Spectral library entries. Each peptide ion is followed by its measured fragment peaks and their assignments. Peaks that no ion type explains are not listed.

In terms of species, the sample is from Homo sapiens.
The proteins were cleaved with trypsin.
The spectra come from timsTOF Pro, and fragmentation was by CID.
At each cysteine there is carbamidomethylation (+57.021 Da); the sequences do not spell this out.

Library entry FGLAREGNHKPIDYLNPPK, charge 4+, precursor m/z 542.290
323.209 [6] = y3-H2O
341.222 [24] = y3
437.250 [8] = y4-H2O
455.259 [28] = y4
545.314 [10] = b5
568.348 [6] = y5
592.835 [6] = y10++
616.995 [27] = y16+++
660.858 [9] = b12++
709.370 [14] = b13-H2O++
716.358 [23] = int PIDYLN
718.373 [14] = b13++
731.407 [15] = y6
738.388 [9] = y13-NH3++
746.899 [6] = y13++
799.904 [12] = b14++
845.427 [27] = b8
856.447 [7] = b15++
959.516 [15] = y8
982.481 [16] = b9
1056.569 [56] = y9
2019.078 [100] = y18
Match confidence: very high, 99%